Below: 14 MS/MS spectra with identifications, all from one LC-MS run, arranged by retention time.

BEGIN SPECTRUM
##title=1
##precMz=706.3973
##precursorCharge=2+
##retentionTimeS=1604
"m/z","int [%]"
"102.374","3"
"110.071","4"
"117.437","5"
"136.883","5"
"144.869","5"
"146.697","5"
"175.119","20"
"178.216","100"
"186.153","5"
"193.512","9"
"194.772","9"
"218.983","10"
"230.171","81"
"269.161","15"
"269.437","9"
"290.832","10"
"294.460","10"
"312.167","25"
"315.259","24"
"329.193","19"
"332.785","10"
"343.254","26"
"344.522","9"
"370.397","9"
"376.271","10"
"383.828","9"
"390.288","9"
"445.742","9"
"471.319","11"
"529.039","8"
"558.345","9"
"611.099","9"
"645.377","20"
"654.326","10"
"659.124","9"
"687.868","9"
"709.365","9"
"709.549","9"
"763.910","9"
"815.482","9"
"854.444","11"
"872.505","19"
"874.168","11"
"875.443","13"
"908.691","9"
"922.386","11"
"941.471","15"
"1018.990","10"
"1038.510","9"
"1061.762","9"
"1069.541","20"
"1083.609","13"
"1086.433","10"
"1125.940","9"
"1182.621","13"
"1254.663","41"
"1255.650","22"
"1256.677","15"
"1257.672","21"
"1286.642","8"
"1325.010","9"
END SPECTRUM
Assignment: [TMT6plex]-IQSSIGGPNPGR
Match confidence: 0.99
Peak identities:
- y(1), 175.119
- cleaved tag, 230.171
- y(3)-NH3, 312.167
- a(1), 315.259
- y(3), 329.193
- b(1), 343.254
- b(3), 558.345
- b(4), 645.377
- y(7), 654.326
- b(6), 815.482
- y(9), 854.444
- b(7), 872.505
- y(10), 941.471
- y(11), 1069.541
- b(9), 1083.609

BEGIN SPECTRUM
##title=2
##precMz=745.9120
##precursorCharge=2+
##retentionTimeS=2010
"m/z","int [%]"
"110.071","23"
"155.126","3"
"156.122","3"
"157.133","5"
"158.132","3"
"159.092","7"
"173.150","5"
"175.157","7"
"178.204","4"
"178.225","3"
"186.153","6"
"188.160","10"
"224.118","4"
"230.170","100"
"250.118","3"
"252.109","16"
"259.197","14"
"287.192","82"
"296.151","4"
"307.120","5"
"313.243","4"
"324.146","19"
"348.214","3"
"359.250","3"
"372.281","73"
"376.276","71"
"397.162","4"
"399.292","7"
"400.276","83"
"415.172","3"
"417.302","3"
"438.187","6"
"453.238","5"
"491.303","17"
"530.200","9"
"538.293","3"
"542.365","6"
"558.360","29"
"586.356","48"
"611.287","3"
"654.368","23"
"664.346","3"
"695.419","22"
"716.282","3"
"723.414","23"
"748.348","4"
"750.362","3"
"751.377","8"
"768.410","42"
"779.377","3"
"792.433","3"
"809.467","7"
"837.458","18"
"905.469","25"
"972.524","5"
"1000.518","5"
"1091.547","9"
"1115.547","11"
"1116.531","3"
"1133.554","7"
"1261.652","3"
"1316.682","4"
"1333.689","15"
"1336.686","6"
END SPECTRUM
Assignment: [TMT6plex]-GIWHNYDK[TMT6plex]
Match confidence: 0.99
Peak identities:
- imm H, 110.071
- imm W, 159.092
- cleaved tag, 230.170
- HN internal, 252.109
- a(1), 259.197
- b(1), 287.192
- WH-CO internal, 296.151
- WH internal, 324.146
- y(1)-NH3, 359.250
- a(2), 372.281
- y(1), 376.276
- b(2), 400.276
- HNY internal, 415.172
- WHN internal, 438.187
- y(5) 2+, 453.238
- y(2), 491.303
- HNYD internal, 530.200
- a(3), 558.360
- b(3), 586.356
- y(3), 654.368
- a(4), 695.419
- b(4), 723.414
- y(4)-NH3, 751.377
- y(4), 768.410
- a(5), 809.467
- b(5), 837.458
- y(5), 905.469
- a(6), 972.524
- b(6), 1000.518
- y(6), 1091.547
- b(7), 1115.547

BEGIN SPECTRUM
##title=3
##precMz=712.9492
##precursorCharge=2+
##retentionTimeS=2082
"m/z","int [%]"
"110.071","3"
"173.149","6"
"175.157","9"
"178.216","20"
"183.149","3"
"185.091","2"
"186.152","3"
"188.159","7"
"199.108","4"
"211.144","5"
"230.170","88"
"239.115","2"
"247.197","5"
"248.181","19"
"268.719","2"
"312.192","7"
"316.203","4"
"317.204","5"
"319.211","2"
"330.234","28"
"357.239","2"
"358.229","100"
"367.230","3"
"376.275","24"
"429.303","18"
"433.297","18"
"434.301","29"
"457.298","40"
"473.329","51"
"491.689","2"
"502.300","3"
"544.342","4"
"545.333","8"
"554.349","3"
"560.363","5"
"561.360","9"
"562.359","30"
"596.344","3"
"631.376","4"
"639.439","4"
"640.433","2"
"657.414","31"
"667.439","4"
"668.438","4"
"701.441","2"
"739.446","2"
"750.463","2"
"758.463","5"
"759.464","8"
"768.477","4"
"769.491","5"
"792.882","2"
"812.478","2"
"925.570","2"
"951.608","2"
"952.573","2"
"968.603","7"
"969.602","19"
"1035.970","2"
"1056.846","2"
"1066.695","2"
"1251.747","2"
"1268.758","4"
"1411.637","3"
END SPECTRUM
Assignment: [TMT6plex]-QVPLTPSPK[TMT6plex]
Match confidence: 0.99
Peak identities:
- PL-CO internal, 183.149
- PS internal, 185.091
- TP internal, 199.108
- PL internal, 211.144
- cleaved tag, 230.170
- PLT internal, 312.192
- a(1), 330.234
- b(1), 358.229
- y(1), 376.275
- a(2), 429.303
- b(2), 457.298
- y(2), 473.329
- b(3), 554.349
- y(3), 560.363
- a(4), 639.439
- y(4), 657.414
- b(4), 667.439
- b(5)-H2O, 750.463
- y(5), 758.463
- b(5), 768.477
- b(7), 952.573
- y(7), 968.603

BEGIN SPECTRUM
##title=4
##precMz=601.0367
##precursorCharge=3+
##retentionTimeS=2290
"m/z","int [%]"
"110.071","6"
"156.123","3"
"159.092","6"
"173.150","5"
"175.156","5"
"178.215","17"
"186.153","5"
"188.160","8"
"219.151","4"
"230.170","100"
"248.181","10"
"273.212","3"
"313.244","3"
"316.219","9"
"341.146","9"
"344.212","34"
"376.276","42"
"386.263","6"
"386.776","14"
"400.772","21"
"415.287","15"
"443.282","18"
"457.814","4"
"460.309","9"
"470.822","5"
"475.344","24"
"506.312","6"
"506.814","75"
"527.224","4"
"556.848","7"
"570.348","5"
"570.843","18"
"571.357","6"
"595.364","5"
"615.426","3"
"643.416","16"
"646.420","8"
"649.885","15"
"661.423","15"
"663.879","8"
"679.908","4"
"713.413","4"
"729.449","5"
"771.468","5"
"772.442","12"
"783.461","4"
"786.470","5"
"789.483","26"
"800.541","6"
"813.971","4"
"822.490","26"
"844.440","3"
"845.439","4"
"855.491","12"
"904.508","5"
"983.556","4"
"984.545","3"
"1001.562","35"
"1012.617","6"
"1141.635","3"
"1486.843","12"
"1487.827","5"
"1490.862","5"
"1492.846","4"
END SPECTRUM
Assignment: [TMT6plex]-NVK[TMT6plex]PDQWVK[TMT6plex]
Match confidence: 0.99
Peak identities:
- imm W, 159.092
- cleaved tag, 230.170
- a(1), 316.219
- PDQ internal, 341.146
- b(1), 344.212
- y(1), 376.276
- b(3) 2+, 400.772
- a(2), 415.287
- b(2), 443.282
- y(2), 475.344
- b(5) 2+, 506.814
- PDQW internal, 527.224
- K[TMT6plex]PD internal, 570.348
- b(6) 2+, 570.843
- p-NH3 3+, 595.364
- y(3)-H2O, 643.416
- y(3), 661.423
- b(7) 2+, 663.879
- y(7) 2+, 679.908
- b(8) 2+, 713.413
- y(8) 2+, 729.449
- y(4)-H2O, 771.468
- y(4), 789.483
- b(3), 800.541
- y(5), 904.508
- y(6)-H2O, 983.556
- y(6), 1001.562
- b(5), 1012.617

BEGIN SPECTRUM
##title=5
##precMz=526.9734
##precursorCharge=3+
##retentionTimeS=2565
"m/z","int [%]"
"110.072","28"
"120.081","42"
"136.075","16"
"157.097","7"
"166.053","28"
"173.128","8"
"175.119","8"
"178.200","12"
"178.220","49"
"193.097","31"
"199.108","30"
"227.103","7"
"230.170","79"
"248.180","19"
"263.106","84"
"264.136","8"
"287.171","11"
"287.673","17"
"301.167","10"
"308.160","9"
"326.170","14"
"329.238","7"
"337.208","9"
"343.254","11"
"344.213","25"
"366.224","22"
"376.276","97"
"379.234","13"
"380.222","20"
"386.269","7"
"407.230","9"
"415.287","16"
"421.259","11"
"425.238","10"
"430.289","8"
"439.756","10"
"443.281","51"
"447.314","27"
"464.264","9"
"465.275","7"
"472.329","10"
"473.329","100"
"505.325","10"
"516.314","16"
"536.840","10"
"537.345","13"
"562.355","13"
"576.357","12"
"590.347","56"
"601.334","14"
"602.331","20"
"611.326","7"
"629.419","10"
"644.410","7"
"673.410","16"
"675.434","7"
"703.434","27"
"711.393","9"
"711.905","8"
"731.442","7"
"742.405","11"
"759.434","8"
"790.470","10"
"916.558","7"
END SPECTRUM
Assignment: [TMT6plex]-RFPEFPEAK[TMT6plex]
Match confidence: 0.99
Peak identities:
- imm F, 120.081
- cleaved tag, 230.170
- y(4) 2+, 337.208
- y(1), 376.276
- b(4) 2+, 380.222
- b(1), 386.269
- y(2)-NH3, 430.289
- y(2), 447.314
- b(2)-NH3, 516.314
- y(3), 576.357
- y(4), 673.410
- a(4), 731.442
- b(4)-NH3, 742.405
- b(4), 759.434

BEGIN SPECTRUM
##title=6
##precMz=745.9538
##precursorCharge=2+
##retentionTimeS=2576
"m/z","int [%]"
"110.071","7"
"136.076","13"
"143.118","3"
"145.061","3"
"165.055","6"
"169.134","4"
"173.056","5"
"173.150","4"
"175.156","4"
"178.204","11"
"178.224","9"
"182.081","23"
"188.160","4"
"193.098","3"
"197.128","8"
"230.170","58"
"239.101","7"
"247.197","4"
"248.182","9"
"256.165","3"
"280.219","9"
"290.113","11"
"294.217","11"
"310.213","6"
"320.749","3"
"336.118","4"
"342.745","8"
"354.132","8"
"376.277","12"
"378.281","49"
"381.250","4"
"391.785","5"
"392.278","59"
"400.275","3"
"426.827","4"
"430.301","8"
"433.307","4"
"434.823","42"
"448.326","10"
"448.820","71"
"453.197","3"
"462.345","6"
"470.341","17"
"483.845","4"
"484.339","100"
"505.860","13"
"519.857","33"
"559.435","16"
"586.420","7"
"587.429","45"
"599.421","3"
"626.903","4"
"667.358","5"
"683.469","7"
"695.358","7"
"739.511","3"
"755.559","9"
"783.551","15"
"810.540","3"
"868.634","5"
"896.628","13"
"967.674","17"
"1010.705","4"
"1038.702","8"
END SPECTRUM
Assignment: [TMT6plex]-YSSQLPPLK[TMT6plex]
Match confidence: 0.90
Peak identities:
- imm Y, 136.076
- cleaved tag, 230.170
- y(1), 376.277
- y(3), 586.420
- a(4), 667.358
- y(4), 683.469
- b(4), 695.358

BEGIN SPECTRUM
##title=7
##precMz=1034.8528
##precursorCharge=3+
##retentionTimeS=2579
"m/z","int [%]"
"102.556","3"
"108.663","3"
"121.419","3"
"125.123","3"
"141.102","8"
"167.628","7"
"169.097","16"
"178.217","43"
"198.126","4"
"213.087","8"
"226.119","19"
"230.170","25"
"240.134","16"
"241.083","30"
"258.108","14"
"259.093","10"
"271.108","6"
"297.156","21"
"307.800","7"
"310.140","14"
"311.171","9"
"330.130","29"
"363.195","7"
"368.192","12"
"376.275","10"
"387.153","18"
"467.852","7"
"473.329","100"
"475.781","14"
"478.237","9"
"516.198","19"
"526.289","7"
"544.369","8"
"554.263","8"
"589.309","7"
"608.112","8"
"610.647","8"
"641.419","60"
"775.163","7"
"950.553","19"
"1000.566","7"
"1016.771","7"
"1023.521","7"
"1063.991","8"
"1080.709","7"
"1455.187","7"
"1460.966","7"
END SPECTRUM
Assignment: [Acetyl]-SEAGEATTGGTTLPQAAADAPAAAPPDPAPK[TMT6plex]
Match confidence: 0.90
Peak identities:
- AP-CO internal, 141.102
- AP internal, 169.097
- PQ-CO internal, 198.126
- PD internal, 213.087
- PQ internal, 226.119
- cleaved tag, 230.170
- APA internal, 240.134
- b(2)-H2O, 241.083
- EAG internal, 258.108
- b(2), 259.093
- PQA internal, 297.156
- PPD internal, 310.140
- APAA internal, 311.171
- b(3), 330.130
- PQAA internal, 368.192
- y(1), 376.275
- b(4), 387.153
- y(2), 473.329
- y(7) 2+, 475.781
- b(5), 516.198
- y(3), 544.369
- y(4), 641.419
- y(7), 950.553

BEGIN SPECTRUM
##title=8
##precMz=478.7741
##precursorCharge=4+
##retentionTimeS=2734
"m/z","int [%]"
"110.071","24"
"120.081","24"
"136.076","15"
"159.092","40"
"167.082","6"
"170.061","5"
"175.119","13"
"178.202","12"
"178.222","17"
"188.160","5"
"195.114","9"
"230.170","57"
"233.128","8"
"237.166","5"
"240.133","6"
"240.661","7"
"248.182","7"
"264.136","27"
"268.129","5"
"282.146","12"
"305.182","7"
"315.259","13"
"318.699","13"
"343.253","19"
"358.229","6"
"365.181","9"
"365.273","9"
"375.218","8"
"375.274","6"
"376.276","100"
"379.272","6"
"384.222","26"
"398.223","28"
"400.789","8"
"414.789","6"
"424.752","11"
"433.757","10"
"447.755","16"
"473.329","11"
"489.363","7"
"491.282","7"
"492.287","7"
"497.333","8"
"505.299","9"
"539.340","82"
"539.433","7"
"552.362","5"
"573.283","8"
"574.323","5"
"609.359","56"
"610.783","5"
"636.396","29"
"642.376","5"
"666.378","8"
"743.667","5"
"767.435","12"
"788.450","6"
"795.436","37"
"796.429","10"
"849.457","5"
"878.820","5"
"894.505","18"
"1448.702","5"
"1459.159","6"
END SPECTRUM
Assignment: [TMT6plex]-IHEWVPPSTPYK[TMT6plex]
Match confidence: 0.99
Peak identities:
- imm H, 110.071
- imm Y, 136.076
- imm W, 159.092
- PP internal, 195.114
- cleaved tag, 230.170
- b(2) 2+, 240.661
- PPS-H2O internal, 264.136
- PPS internal, 282.146
- b(3) 2+, 305.182
- a(1), 315.259
- y(3) 2+, 318.699
- b(1), 343.253
- y(1), 376.276
- b(4) 2+, 398.223
- b(5) 2+, 447.755
- y(2), 539.340
- b(3), 609.359
- y(3), 636.396
- b(4), 795.436
- b(5), 894.505

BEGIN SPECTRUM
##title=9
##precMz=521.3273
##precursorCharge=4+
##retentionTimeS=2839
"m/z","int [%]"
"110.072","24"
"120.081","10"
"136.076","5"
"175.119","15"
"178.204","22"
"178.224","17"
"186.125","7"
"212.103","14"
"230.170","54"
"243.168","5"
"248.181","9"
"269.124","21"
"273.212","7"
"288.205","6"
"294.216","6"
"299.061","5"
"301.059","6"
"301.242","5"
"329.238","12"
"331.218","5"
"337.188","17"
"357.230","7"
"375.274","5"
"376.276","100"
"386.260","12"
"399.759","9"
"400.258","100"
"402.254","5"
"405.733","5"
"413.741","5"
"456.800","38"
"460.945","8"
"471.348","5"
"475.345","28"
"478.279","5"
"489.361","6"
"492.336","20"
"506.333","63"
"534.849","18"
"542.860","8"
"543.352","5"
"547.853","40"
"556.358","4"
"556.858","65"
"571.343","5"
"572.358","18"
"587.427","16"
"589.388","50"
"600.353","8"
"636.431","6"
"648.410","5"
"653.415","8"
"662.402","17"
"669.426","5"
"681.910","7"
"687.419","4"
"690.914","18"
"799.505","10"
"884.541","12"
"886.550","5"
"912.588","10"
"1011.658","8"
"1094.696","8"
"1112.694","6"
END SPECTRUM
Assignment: [TMT6plex]-K[TMT6plex]PDIVTPNGLNVK[TMT6plex]
Match confidence: 0.99
Peak identities:
- PN internal, 212.103
- cleaved tag, 230.170
- PNG internal, 269.124
- b(1) 2+, 294.216
- y(1), 376.276
- b(3) 2+, 400.258
- b(4) 2+, 456.800
- y(2), 475.345
- b(5) 2+, 506.333
- b(6)-H2O 2+, 547.853
- b(6) 2+, 556.858
- y(3)-NH3, 572.358
- b(1), 587.427
- y(3), 589.388
- b(8) 2+, 662.402
- b(9)-H2O 2+, 681.910
- b(9) 2+, 690.914
- b(3), 799.505
- b(4), 912.588
- b(5), 1011.658
- b(6)-H2O, 1094.696
- b(6), 1112.694

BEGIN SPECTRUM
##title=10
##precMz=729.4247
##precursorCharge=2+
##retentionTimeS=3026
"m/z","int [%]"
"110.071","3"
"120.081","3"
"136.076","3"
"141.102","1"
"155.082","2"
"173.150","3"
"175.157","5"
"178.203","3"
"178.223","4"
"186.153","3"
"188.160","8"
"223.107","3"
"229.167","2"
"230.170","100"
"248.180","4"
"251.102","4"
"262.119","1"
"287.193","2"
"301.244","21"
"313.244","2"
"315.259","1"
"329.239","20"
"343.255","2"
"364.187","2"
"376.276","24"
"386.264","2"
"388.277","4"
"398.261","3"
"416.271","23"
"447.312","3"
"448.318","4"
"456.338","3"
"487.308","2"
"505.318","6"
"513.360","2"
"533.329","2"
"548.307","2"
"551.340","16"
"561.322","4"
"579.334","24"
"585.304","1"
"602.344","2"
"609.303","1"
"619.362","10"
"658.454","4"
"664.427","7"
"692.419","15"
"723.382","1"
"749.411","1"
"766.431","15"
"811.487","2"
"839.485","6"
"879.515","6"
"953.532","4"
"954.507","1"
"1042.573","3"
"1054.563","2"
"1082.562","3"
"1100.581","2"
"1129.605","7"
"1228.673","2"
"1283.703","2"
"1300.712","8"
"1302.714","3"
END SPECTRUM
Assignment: [TMT6plex]-VSYIFNEK[TMT6plex]
Match confidence: 0.99
Peak identities:
- imm F, 120.081
- imm Y, 136.076
- SY-CO internal, 223.107
- cleaved tag, 230.170
- SY internal, 251.102
- FN internal, 262.119
- a(1), 301.244
- b(1), 329.239
- SYI internal, 364.187
- y(1), 376.276
- a(2), 388.277
- b(2)-H2O, 398.261
- b(2), 416.271
- y(2)-H2O, 487.308
- y(2), 505.318
- a(3), 551.340
- b(3)-H2O, 561.322
- b(3), 579.334
- y(3), 619.362
- a(4), 664.427
- b(4), 692.419
- y(4)-NH3, 749.411
- y(4), 766.431
- a(5), 811.487
- b(5), 839.485
- y(5), 879.515
- b(6), 953.532
- y(6), 1042.573
- y(7), 1129.605

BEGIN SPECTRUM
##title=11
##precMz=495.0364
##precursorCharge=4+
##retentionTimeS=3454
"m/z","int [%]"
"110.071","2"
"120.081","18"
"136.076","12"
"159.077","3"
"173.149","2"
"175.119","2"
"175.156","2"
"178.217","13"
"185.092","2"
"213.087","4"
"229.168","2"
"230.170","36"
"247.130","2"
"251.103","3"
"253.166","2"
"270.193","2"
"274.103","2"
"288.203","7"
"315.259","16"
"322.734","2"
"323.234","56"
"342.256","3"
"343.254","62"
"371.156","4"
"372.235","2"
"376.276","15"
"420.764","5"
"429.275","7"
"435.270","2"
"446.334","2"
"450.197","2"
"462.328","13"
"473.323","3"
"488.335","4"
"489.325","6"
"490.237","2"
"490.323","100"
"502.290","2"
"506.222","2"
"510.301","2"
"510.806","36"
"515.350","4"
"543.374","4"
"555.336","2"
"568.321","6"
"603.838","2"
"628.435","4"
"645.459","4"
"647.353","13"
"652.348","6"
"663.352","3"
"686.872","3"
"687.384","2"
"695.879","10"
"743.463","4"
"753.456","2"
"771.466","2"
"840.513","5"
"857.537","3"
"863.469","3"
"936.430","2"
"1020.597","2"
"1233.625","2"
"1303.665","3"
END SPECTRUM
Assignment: [TMT6plex]-LFPPSADYPDLRK[TMT6plex]
Match confidence: 0.99
Peak identities:
- imm F, 120.081
- imm Y, 136.076
- SA internal, 159.077
- PS internal, 185.092
- PD internal, 213.087
- cleaved tag, 230.170
- LR internal, 270.193
- SAD internal, 274.103
- a(1), 315.259
- y(3) 2+, 323.234
- b(1), 343.254
- PSAD internal, 371.156
- y(4)-NH3 2+, 372.235
- y(1), 376.276
- y(5)-NH3 2+, 420.764
- y(5) 2+, 429.275
- a(2), 462.328
- b(2), 490.323
- y(6)-NH3 2+, 502.290
- y(6) 2+, 510.806
- y(2)-NH3, 515.350
- y(7) 2+, 568.321
- y(8) 2+, 603.838
- y(3)-NH3, 628.435
- y(3), 645.459
- y(9) 2+, 647.353
- y(10)-H2O 2+, 686.872
- y(10) 2+, 695.879
- y(4)-NH3, 743.463
- b(5)-H2O, 753.456
- b(5), 771.466
- y(5)-NH3, 840.513
- y(5), 857.537
- y(6), 1020.597

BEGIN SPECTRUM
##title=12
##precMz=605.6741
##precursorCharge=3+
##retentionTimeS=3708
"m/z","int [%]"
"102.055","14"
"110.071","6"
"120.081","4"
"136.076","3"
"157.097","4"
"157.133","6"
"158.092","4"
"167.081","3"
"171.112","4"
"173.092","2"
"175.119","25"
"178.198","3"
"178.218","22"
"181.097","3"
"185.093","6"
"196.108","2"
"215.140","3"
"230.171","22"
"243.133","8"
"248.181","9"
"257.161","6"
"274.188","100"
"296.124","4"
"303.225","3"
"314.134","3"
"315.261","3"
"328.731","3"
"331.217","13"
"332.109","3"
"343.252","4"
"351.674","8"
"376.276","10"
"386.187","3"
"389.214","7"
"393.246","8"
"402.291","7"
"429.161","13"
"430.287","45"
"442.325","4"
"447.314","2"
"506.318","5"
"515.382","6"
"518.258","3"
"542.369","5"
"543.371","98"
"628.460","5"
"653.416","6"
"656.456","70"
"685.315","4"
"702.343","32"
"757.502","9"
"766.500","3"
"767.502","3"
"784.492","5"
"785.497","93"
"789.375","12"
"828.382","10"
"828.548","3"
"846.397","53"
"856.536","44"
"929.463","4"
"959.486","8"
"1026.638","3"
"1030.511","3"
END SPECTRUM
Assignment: [TMT6plex]-TVLLEALGSPSEDVR
Match confidence: 0.99
Peak identities:
- imm E, 102.055
- SP-CO internal, 157.097
- y(1)-NH3, 158.092
- SP-H2O internal, 167.081
- LG internal, 171.112
- y(1), 175.119
- SP internal, 185.093
- LE-CO internal, 215.140
- cleaved tag, 230.171
- LE internal, 243.133
- y(2)-NH3, 257.161
- y(2), 274.188
- PSE-H2O internal, 296.124
- a(1), 303.225
- PSE internal, 314.134
- b(1), 331.217
- SED internal, 332.109
- y(6) 2+, 351.674
- y(7)-H2O 2+, 386.187
- y(3), 389.214
- a(2), 402.291
- PSED internal, 429.161
- b(2), 430.287
- y(4), 518.258
- b(3), 543.371
- a(4), 628.460
- b(4), 656.456
- y(6)-NH3, 685.315
- y(6), 702.343
- a(5), 757.502
- b(5), 785.497
- y(7), 789.375
- y(8)-H2O, 828.382
- y(8), 846.397
- b(6), 856.536
- y(9), 959.486
- b(8), 1026.638
- y(10), 1030.511

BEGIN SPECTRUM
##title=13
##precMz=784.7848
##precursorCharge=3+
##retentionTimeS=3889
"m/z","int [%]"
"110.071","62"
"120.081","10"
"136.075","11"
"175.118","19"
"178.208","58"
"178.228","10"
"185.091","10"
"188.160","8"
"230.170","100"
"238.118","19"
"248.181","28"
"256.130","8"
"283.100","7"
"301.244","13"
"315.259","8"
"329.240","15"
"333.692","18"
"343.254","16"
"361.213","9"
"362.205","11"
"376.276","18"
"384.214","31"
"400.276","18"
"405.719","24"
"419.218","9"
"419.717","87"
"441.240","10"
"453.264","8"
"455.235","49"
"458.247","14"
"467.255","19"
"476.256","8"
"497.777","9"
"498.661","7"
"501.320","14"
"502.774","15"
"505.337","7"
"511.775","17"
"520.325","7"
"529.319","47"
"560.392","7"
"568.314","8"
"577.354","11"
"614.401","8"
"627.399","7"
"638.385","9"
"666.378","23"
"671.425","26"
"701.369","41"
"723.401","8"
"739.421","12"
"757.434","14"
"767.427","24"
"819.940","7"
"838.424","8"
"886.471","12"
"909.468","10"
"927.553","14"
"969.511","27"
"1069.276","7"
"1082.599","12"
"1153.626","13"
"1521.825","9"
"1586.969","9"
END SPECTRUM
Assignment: [TMT6plex]-VGEGEHAILLLPGM[Oxidation]LGSGK[TMT6plex]
Match confidence: 0.99
Peak identities:
- imm H, 110.071
- cleaved tag, 230.170
- a(1), 301.244
- b(1), 329.240
- y(1), 376.276
- b(6) 2+, 419.717
- b(7) 2+, 455.235
- b(8)-H2O 2+, 502.774
- b(8) 2+, 511.775
- y(3), 520.325
- b(9) 2+, 568.314
- y(4), 577.354
- b(5), 701.369
- b(6), 838.424
- b(7), 909.468
- y(8)-CH4SO, 927.553

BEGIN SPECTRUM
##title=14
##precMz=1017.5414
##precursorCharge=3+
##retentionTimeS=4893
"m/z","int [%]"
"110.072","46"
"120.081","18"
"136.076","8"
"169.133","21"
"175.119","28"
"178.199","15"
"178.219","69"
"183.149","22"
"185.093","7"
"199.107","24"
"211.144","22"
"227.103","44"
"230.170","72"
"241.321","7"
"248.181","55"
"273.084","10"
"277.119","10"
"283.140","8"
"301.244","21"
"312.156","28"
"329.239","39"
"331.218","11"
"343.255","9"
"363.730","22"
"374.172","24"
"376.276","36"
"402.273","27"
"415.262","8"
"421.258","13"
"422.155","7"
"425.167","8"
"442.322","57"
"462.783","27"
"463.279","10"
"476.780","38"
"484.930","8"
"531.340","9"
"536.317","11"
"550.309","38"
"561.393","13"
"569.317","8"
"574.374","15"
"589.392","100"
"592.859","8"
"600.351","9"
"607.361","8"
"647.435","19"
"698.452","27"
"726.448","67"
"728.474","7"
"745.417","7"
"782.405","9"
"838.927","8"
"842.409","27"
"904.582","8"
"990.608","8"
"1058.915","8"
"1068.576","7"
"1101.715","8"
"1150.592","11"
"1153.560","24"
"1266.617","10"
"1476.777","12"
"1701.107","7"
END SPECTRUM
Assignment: [TMT6plex]-VIFHPEFLSSTSPLLPVDYEEFVR
Match confidence: 0.99
Peak identities:
- imm H, 110.072
- imm F, 120.081
- imm Y, 136.076
- y(1), 175.119
- PL-CO internal, 183.149
- SP internal, 185.093
- PE-CO internal, 199.107
- PL internal, 211.144
- PE internal, 227.103
- cleaved tag, 230.170
- EF internal, 277.119
- a(1), 301.244
- PVD internal, 312.156
- b(1), 329.239
- b(4) 2+, 363.730
- PEF internal, 374.172
- y(3), 421.258
- YEE internal, 422.155
- b(2), 442.322
- b(6) 2+, 476.780
- y(4), 550.309
- a(3), 561.393
- b(3), 589.392
- a(4), 698.452
- b(4), 726.448
- y(13) 2+, 782.405
- y(6), 842.409
- y(9), 1153.560
- y(10), 1266.617
- y(12), 1476.777

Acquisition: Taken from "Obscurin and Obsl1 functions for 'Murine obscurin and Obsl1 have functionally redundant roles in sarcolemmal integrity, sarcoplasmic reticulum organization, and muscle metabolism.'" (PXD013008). Source organism: Mus musculus. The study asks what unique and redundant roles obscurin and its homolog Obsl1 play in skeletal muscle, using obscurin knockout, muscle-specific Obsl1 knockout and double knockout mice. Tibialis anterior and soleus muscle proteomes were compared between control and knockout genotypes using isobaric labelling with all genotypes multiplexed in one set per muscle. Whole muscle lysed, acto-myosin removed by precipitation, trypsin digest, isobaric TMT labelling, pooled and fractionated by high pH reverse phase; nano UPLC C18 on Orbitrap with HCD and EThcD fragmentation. Sample conditions: run type: fraction series; material: soleus muscle. Peptides were generated by digestion with trypsin. How were the spectra acquired? On LTQ Orbitrap Elite, using HCD.